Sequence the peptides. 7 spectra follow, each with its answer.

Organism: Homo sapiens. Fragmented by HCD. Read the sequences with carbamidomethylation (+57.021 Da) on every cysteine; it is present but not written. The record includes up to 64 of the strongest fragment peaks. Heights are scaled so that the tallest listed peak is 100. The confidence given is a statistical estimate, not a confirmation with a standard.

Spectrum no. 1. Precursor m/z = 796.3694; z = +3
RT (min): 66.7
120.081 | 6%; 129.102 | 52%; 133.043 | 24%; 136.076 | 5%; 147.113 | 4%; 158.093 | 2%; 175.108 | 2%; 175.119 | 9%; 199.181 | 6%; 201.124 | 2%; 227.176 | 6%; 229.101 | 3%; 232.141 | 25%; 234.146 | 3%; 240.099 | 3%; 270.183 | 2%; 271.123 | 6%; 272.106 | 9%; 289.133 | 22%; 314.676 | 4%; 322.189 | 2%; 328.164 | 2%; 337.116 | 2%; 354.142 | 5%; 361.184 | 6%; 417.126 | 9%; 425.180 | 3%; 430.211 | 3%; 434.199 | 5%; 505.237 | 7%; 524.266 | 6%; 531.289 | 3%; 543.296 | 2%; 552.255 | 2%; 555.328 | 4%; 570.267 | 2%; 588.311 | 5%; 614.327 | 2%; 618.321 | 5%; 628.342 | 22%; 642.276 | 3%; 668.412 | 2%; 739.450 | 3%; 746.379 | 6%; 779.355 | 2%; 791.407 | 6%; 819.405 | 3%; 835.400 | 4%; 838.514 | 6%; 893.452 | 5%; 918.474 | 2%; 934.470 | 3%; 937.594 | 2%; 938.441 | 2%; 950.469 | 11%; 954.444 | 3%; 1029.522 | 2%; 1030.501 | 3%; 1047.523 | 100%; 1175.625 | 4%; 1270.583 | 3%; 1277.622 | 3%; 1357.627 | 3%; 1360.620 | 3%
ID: NEDGSFKCICKPGFQLASDGR with an M+1 precursor (fairly confident) or N(deam)EDGSFKCICKPGFQLASDGR (doubtful)
Theoretical neutral mass: 2385.0842 Da
Identified fragments under the best match:
120.081 | 6% = F immonium; 129.102 | 52% = unknown; 133.043 | 24% = C(cam) immonium; 136.076 | 5% = unknown; 147.113 | 4% = unknown; 158.093 | 2% = y1-NH3+; 175.108 | 2% = unknown; 175.119 | 9% = y1+; 199.181 | 6% = unknown; 201.124 | 2% = unknown; 227.176 | 6% = unknown; 229.101 | 3% = unknown; 232.141 | 25% = y2+; 234.146 | 3% = unknown; 240.099 | 3% = unknown; 270.183 | 2% = unknown; 271.123 | 6% = unknown; 272.106 | 9% = unknown; 289.133 | 22% = int. KC; 314.676 | 4% = unknown; 322.189 | 2% = unknown; 328.164 | 2% = unknown; 337.116 | 2% = unknown; 354.142 | 5% = unknown; 361.184 | 6% = unknown; 417.126 | 9% = unknown; 425.180 | 3% = unknown; 430.211 | 3% = int. PGFQ; 434.199 | 5% = y4+; 505.237 | 7% = y5+; 524.266 | 6% = y10++; 531.289 | 3% = unknown; 543.296 | 2% = int. PGFQL; 552.255 | 2% = unknown; 555.328 | 4% = unknown; 570.267 | 2% = unknown; 588.311 | 5% = y11++; 614.327 | 2% = int. PGFQLA; 618.321 | 5% = y6+; 628.342 | 22% = unknown; 642.276 | 3% = unknown; 668.412 | 2% = unknown; 739.450 | 3% = unknown; 746.379 | 6% = y7+; 779.355 | 2% = unknown; 791.407 | 6% = unknown; 819.405 | 3% = unknown; 835.400 | 4% = unknown; 838.514 | 6% = unknown; 893.452 | 5% = y8+; 918.474 | 2% = unknown; 934.470 | 3% = unknown; 937.594 | 2% = unknown; 938.441 | 2% = unknown; 950.469 | 11% = y9+; 954.444 | 3% = unknown; 1029.522 | 2% = y10-H2O+; 1030.501 | 3% = y10-NH3+; 1047.523 | 100% = y10+; 1175.625 | 4% = y11+; 1270.583 | 3% = unknown; 1277.622 | 3% = unknown; 1357.627 | 3% = unknown; 1360.620 | 3% = unknown

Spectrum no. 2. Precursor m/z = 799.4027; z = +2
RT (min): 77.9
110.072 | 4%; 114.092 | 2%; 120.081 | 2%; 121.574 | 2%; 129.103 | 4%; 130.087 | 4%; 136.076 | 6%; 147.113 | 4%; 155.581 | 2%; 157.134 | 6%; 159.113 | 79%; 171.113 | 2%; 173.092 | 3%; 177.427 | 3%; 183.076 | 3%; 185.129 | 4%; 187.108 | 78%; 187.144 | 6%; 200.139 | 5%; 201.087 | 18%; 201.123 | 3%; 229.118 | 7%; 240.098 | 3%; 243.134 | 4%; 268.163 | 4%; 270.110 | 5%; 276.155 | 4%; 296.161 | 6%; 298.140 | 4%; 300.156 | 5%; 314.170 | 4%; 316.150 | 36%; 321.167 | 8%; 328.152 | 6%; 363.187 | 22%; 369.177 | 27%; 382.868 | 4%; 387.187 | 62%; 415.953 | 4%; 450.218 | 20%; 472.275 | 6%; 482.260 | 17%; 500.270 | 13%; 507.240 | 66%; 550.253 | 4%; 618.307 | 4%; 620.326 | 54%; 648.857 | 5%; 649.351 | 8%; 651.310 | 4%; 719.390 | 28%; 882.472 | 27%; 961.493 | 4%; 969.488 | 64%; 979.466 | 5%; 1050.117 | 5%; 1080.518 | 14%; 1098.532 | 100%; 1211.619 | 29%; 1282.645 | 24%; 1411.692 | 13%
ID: SVEAIESYVLGSSEK (confident)
Theoretical neutral mass: 1596.7883 Da
Identified fragments:
110.072 | 4% = unknown; 114.092 | 2% = unknown; 120.081 | 2% = unknown; 121.574 | 2% = unknown; 129.103 | 4% = y1-H2O+; 130.087 | 4% = y1-NH3+; 136.076 | 6% = Y immonium; 147.113 | 4% = y1+; 155.581 | 2% = unknown; 157.134 | 6% = int. AI-CO; 159.113 | 79% = a2+; 171.113 | 2% = int. LG; 173.092 | 3% = int. EA-CO; 177.427 | 3% = unknown; 183.076 | 3% = int. EA-H2O; 185.129 | 4% = int. AI; 187.108 | 78% = b2+; 187.144 | 6% = unknown; 200.139 | 5% = unknown; 201.087 | 18% = int. EA; 201.123 | 3% = int. VE-CO; 229.118 | 7% = int. VE; 240.098 | 3% = unknown; 243.134 | 4% = int. IE; 268.163 | 4% = unknown; 270.110 | 5% = unknown; 276.155 | 4% = y2+; 296.161 | 6% = int. EAI-H2O; 298.140 | 4% = b3-H2O+; 300.156 | 5% = int. VEA; 314.170 | 4% = int. EAI; 316.150 | 36% = b3+; 321.167 | 8% = unknown; 328.152 | 6% = unknown; 363.187 | 22% = y3+; 369.177 | 27% = b4-H2O+; 382.868 | 4% = unknown; 387.187 | 62% = b4+; 415.953 | 4% = unknown; 450.218 | 20% = y4+; 472.275 | 6% = a5+; 482.260 | 17% = b5-H2O+; 500.270 | 13% = b5+; 507.240 | 66% = y5+; 550.253 | 4% = unknown; 618.307 | 4% = unknown; 620.326 | 54% = y6+; 648.857 | 5% = unknown; 649.351 | 8% = unknown; 651.310 | 4% = unknown; 719.390 | 28% = y7+; 882.472 | 27% = unknown; 961.493 | 4% = unknown; 969.488 | 64% = y9+; 979.466 | 5% = unknown; 1050.117 | 5% = unknown; 1080.518 | 14% = y10-H2O+; 1098.532 | 100% = y10+; 1211.619 | 29% = y11+; 1282.645 | 24% = y12+; 1411.692 | 13% = y13+

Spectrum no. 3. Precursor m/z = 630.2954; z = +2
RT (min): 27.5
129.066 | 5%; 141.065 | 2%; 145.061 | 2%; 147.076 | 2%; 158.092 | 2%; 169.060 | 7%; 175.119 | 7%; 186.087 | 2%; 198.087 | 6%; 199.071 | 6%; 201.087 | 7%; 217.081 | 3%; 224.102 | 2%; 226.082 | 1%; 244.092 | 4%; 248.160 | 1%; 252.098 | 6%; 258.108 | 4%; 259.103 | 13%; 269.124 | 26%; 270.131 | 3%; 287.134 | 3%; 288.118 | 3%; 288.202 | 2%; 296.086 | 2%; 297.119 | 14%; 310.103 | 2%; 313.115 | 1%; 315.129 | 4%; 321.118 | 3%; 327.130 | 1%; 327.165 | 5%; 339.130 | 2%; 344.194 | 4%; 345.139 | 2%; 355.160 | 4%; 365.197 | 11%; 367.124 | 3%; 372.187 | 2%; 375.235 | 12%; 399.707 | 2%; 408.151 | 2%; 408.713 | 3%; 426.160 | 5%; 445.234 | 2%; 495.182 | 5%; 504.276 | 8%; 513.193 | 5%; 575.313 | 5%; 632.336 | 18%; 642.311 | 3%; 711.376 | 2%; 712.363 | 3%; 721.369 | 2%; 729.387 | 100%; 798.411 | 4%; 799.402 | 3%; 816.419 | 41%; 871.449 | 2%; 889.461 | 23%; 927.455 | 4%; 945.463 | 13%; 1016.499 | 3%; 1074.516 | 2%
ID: EGGAESPGAESLR (confident)
Theoretical neutral mass: 1258.5790 Da
Identified fragments:
129.066 | 5% = int. GA; 141.065 | 2% = unknown; 145.061 | 2% = unknown; 147.076 | 2% = unknown; 158.092 | 2% = y1-NH3+; 169.060 | 7% = b2-H2O+; 175.119 | 7% = y1+; 186.087 | 2% = int. GGA; 198.087 | 6% = unknown; 199.071 | 6% = int. ES-H2O; 201.087 | 7% = int. AE; 217.081 | 3% = int. ES; 224.102 | 2% = unknown; 226.082 | 1% = b3-H2O+; 244.092 | 4% = b3+; 248.160 | 1% = unknown; 252.098 | 6% = unknown; 258.108 | 4% = int. GAE; 259.103 | 13% = unknown; 269.124 | 26% = unknown; 270.131 | 3% = unknown; 287.134 | 3% = a4+; 288.118 | 3% = int. AES; 288.202 | 2% = y2+; 296.086 | 2% = unknown; 297.119 | 14% = b4-H2O+; 310.103 | 2% = unknown; 313.115 | 1% = unknown; 315.129 | 4% = b4+; 321.118 | 3% = unknown; 327.130 | 1% = unknown; 327.165 | 5% = unknown; 339.130 | 2% = unknown; 344.194 | 4% = unknown; 345.139 | 2% = int. GAES; 355.160 | 4% = int. PGAE; 365.197 | 11% = y7++; 367.124 | 3% = unknown; 372.187 | 2% = unknown; 375.235 | 12% = y3+; 399.707 | 2% = y8-H2O++; 408.151 | 2% = unknown; 408.713 | 3% = y8++; 426.160 | 5% = b5-H2O+; 445.234 | 2% = unknown; 495.182 | 5% = unknown; 504.276 | 8% = y4+; 513.193 | 5% = b6-H2O+; 575.313 | 5% = y5+; 632.336 | 18% = y6+; 642.311 | 3% = unknown; 711.376 | 2% = y7-H2O+; 712.363 | 3% = y7-NH3+; 721.369 | 2% = unknown; 729.387 | 100% = y7+; 798.411 | 4% = y8-H2O+; 799.402 | 3% = unknown; 816.419 | 41% = y8+; 871.449 | 2% = unknown; 889.461 | 23% = unknown; 927.455 | 4% = y9-H2O+; 945.463 | 13% = y9+; 1016.499 | 3% = y10+; 1074.516 | 2% = unknown

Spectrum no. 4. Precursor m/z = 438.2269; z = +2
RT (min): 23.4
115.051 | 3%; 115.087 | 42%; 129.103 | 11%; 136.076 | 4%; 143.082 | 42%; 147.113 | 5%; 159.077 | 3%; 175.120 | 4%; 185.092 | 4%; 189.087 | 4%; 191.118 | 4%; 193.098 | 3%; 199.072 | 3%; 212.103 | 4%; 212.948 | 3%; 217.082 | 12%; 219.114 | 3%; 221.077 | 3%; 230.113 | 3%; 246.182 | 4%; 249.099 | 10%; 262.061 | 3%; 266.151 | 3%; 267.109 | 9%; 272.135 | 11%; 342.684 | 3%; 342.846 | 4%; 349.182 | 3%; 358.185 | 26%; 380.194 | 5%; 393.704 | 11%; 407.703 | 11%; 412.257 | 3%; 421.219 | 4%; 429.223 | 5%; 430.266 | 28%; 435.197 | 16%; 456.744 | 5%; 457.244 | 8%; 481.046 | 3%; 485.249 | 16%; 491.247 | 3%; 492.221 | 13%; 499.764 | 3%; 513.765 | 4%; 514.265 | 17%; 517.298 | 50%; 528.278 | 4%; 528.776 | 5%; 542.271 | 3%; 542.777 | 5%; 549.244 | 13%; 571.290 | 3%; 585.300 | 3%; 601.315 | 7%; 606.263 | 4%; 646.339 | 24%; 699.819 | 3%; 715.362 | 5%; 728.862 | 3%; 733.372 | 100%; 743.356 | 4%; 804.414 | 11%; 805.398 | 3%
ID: AASESPSVK (confident)
Theoretical neutral mass: 874.4396 Da
Identified fragments:
115.051 | 3% = unknown; 115.087 | 42% = a2+; 129.103 | 11% = y1-H2O+; 136.076 | 4% = unknown; 143.082 | 42% = b2+; 147.113 | 5% = y1+; 159.077 | 3% = int. AS; 175.120 | 4% = unknown; 185.092 | 4% = int. SP; 189.087 | 4% = int. SE-CO; 191.118 | 4% = unknown; 193.098 | 3% = unknown; 199.072 | 3% = int. SE-H2O; 212.103 | 4% = b3-H2O+; 212.948 | 3% = unknown; 217.082 | 12% = int. SE; 219.114 | 3% = unknown; 221.077 | 3% = unknown; 230.113 | 3% = b3+; 246.182 | 4% = y2+; 249.099 | 10% = unknown; 262.061 | 3% = unknown; 266.151 | 3% = unknown; 267.109 | 9% = unknown; 272.135 | 11% = unknown; 342.684 | 3% = unknown; 342.846 | 4% = unknown; 349.182 | 3% = unknown; 358.185 | 26% = y7-H2O++; 380.194 | 5% = unknown; 393.704 | 11% = y8-H2O++; 407.703 | 11% = unknown; 412.257 | 3% = y4-H2O+; 421.219 | 4% = unknown; 429.223 | 5% = precursor-H2O++; 430.266 | 28% = y4+; 435.197 | 16% = unknown; 456.744 | 5% = unknown; 457.244 | 8% = unknown; 481.046 | 3% = unknown; 485.249 | 16% = unknown; 491.247 | 3% = unknown; 492.221 | 13% = unknown; 499.764 | 3% = unknown; 513.765 | 4% = unknown; 514.265 | 17% = unknown; 517.298 | 50% = y5+; 528.278 | 4% = unknown; 528.776 | 5% = unknown; 542.271 | 3% = unknown; 542.777 | 5% = unknown; 549.244 | 13% = unknown; 571.290 | 3% = unknown; 585.300 | 3% = unknown; 601.315 | 7% = unknown; 606.263 | 4% = unknown; 646.339 | 24% = y6+; 699.819 | 3% = unknown; 715.362 | 5% = y7-H2O+; 728.862 | 3% = unknown; 733.372 | 100% = y7+; 743.356 | 4% = unknown; 804.414 | 11% = y8+; 805.398 | 3% = unknown

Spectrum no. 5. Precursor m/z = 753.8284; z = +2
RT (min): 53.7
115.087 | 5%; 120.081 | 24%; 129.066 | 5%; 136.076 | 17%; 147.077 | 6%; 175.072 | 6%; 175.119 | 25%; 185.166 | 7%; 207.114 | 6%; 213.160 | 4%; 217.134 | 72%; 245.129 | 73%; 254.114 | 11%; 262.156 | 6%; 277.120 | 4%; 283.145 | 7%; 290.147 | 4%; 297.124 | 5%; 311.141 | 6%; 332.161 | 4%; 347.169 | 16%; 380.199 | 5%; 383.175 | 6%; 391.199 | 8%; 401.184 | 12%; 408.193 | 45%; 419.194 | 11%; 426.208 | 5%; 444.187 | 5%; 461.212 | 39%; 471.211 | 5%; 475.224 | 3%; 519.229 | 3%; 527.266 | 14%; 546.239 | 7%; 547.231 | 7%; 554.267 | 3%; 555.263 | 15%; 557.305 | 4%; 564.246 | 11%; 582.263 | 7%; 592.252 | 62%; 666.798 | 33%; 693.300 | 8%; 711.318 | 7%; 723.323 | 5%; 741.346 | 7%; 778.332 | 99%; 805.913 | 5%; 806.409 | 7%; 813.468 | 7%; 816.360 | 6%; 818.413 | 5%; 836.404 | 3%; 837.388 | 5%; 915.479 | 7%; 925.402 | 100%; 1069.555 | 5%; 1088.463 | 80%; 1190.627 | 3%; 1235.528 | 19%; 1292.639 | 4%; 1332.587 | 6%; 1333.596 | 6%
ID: SSPFYFWMNGDR (confident)
Theoretical neutral mass: 1505.6398 Da
Identified fragments:
115.087 | 5% = unknown; 120.081 | 24% = F immonium; 129.066 | 5% = unknown; 136.076 | 17% = Y immonium; 147.077 | 6% = a2+; 175.072 | 6% = b2+; 175.119 | 25% = y1+; 185.166 | 7% = unknown; 207.114 | 6% = unknown; 213.160 | 4% = unknown; 217.134 | 72% = int. PF-CO; 245.129 | 73% = int. PF; 254.114 | 11% = b3-H2O+; 262.156 | 6% = unknown; 277.120 | 4% = unknown; 283.145 | 7% = int. FY-CO; 290.147 | 4% = y2+; 297.124 | 5% = unknown; 311.141 | 6% = int. FY; 332.161 | 4% = int. SPF; 347.169 | 16% = y3+; 380.199 | 5% = unknown; 383.175 | 6% = unknown; 391.199 | 8% = a4+; 401.184 | 12% = b4-H2O+; 408.193 | 45% = int. PFY; 419.194 | 11% = b4+; 426.208 | 5% = unknown; 444.187 | 5% = y4-NH3+; 461.212 | 39% = y4+; 471.211 | 5% = unknown; 475.224 | 3% = unknown; 519.229 | 3% = unknown; 527.266 | 14% = unknown; 546.239 | 7% = unknown; 547.231 | 7% = unknown; 554.267 | 3% = a5+; 555.263 | 15% = int. PFYF; 557.305 | 4% = unknown; 564.246 | 11% = b5-H2O+; 582.263 | 7% = b5+; 592.252 | 62% = y5+; 666.798 | 33% = y10++; 693.300 | 8% = unknown; 711.318 | 7% = b6-H2O+; 723.323 | 5% = unknown; 741.346 | 7% = int. PFYFW; 778.332 | 99% = y6+; 805.913 | 5% = unknown; 806.409 | 7% = unknown; 813.468 | 7% = unknown; 816.360 | 6% = unknown; 818.413 | 5% = unknown; 836.404 | 3% = unknown; 837.388 | 5% = unknown; 915.479 | 7% = unknown; 925.402 | 100% = y7+; 1069.555 | 5% = unknown; 1088.463 | 80% = y8+; 1190.627 | 3% = unknown; 1235.528 | 19% = y9+; 1292.639 | 4% = unknown; 1332.587 | 6% = y10+; 1333.596 | 6% = y10+ M+1

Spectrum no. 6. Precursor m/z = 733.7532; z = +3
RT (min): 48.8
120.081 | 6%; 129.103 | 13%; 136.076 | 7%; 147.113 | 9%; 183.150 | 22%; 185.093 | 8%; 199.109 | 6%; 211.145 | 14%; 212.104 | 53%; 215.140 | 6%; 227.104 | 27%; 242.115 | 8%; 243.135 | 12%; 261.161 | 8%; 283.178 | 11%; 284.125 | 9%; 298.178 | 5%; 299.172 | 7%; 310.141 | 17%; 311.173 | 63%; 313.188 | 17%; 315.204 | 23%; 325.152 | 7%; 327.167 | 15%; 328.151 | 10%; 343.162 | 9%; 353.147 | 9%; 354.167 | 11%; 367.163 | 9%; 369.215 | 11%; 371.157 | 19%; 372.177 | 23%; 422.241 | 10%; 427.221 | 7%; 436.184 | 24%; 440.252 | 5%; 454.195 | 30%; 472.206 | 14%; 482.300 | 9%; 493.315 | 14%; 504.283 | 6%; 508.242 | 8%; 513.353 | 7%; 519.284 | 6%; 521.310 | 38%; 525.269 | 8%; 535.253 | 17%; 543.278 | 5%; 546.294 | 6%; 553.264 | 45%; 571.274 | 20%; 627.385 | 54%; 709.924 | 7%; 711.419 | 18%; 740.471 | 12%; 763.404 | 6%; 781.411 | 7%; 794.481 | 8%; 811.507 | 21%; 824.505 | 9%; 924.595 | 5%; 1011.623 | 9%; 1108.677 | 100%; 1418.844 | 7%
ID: SGPETVPLPNVPSIALPSKPAK (confident)
Theoretical neutral mass: 2198.2311 Da
Identified fragments:
120.081 | 6% = unknown; 129.103 | 13% = y1-H2O+; 136.076 | 7% = unknown; 147.113 | 9% = y1+; 183.150 | 22% = int. PL-CO; 185.093 | 8% = int. PS; 199.109 | 6% = int. PE-CO; 211.145 | 14% = int. PL; 212.104 | 53% = int. PN; 215.140 | 6% = unknown; 227.104 | 27% = int. PE; 242.115 | 8% = b3+; 243.135 | 12% = unknown; 261.161 | 8% = unknown; 283.178 | 11% = unknown; 284.125 | 9% = int. GPE; 298.178 | 5% = y3-NH3+; 299.172 | 7% = unknown; 310.141 | 17% = int. PET-H2O; 311.173 | 63% = int. PNV; 313.188 | 17% = int. PSK; 315.204 | 23% = y3+; 325.152 | 7% = unknown; 327.167 | 15% = unknown; 328.151 | 10% = int. PET; 343.162 | 9% = a4+; 353.147 | 9% = b4-H2O+; 354.167 | 11% = unknown; 367.163 | 9% = unknown; 369.215 | 11% = int. PSIA; 371.157 | 19% = b4+; 372.177 | 23% = unknown; 422.241 | 10% = int. PLPN; 427.221 | 7% = int. PETV; 436.184 | 24% = unknown; 440.252 | 5% = unknown; 454.195 | 30% = b5-H2O+; 472.206 | 14% = b5+; 482.300 | 9% = int. PSIAL; 493.315 | 14% = unknown; 504.283 | 6% = unknown; 508.242 | 8% = unknown; 513.353 | 7% = unknown; 519.284 | 6% = unknown; 521.310 | 38% = int. PLPNV; 525.269 | 8% = unknown; 535.253 | 17% = unknown; 543.278 | 5% = a6+; 546.294 | 6% = unknown; 553.264 | 45% = b6-H2O+; 571.274 | 20% = b6+; 627.385 | 54% = y6+; 709.924 | 7% = y14++; 711.419 | 18% = unknown; 740.471 | 12% = y7+; 763.404 | 6% = b8-H2O+; 781.411 | 7% = b8+; 794.481 | 8% = y8-NH3+; 811.507 | 21% = y8+; 824.505 | 9% = unknown; 924.595 | 5% = y9+; 1011.623 | 9% = y10+; 1108.677 | 100% = y11+; 1418.844 | 7% = y14+

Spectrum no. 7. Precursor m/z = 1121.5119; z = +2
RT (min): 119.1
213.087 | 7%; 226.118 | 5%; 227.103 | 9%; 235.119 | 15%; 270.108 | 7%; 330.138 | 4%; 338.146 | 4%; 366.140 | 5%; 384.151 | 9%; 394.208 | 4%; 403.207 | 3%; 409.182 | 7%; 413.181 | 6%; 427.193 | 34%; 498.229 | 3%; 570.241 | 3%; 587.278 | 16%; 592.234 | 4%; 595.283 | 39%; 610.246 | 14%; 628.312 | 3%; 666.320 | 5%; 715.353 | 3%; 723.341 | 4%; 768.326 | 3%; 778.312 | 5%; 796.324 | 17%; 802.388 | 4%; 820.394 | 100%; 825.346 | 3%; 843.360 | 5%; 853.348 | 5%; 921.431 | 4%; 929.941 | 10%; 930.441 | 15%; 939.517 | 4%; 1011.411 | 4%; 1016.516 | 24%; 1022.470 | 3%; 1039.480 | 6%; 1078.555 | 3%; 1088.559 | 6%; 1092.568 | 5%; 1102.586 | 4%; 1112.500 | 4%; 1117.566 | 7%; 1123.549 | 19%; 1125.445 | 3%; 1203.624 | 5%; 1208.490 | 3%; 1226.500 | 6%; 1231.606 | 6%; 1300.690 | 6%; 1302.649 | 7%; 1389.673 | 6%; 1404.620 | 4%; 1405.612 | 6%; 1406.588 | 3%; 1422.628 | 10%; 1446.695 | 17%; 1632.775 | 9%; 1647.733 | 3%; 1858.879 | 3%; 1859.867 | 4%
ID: GGGPDPEWGSANTPVPGAPAPHSS (confident)
Theoretical neutral mass: 2241.0087 Da
Identified fragments:
213.087 | 7% = int. PD; 226.118 | 5% = int. PGA; 227.103 | 9% = int. PE; 235.119 | 15% = int. PH; 270.108 | 7% = int. GPD; 330.138 | 4% = y3+; 338.146 | 4% = unknown; 366.140 | 5% = b5-H2O+; 384.151 | 9% = b5+; 394.208 | 4% = int. PGAPA; 403.207 | 3% = int. PAPH; 409.182 | 7% = y4-H2O+; 413.181 | 6% = int. PEW; 427.193 | 34% = y4+; 498.229 | 3% = y5+; 570.241 | 3% = unknown; 587.278 | 16% = unknown; 592.234 | 4% = b7-H2O+; 595.283 | 39% = y6+; 610.246 | 14% = b7+; 628.312 | 3% = unknown; 666.320 | 5% = y7+; 715.353 | 3% = unknown; 723.341 | 4% = y8+; 768.326 | 3% = a8+; 778.312 | 5% = b8-H2O+; 796.324 | 17% = b8+; 802.388 | 4% = y9-H2O+; 820.394 | 100% = y9+; 825.346 | 3% = a9+; 843.360 | 5% = unknown; 853.348 | 5% = b9+; 921.431 | 4% = y19-NH3++; 929.941 | 10% = y19++; 930.441 | 15% = y19++ M+1; 939.517 | 4% = unknown; 1011.411 | 4% = b11+; 1016.516 | 24% = y11+; 1022.470 | 3% = unknown; 1039.480 | 6% = unknown; 1078.555 | 3% = unknown; 1088.559 | 6% = unknown; 1092.568 | 5% = unknown; 1102.586 | 4% = unknown; 1112.500 | 4% = precursor-H2O++; 1117.566 | 7% = y12+; 1123.549 | 19% = unknown; 1125.445 | 3% = unknown; 1203.624 | 5% = unknown; 1208.490 | 3% = b13-H2O+; 1226.500 | 6% = b13+; 1231.606 | 6% = y13+; 1300.690 | 6% = unknown; 1302.649 | 7% = y14+; 1389.673 | 6% = y15+; 1404.620 | 4% = b15-H2O+; 1405.612 | 6% = b15-NH3+; 1406.588 | 3% = unknown; 1422.628 | 10% = b15+; 1446.695 | 17% = y16+; 1632.775 | 9% = y17+; 1647.733 | 3% = b18+; 1858.879 | 3% = y19+; 1859.867 | 4% = y19+ M+1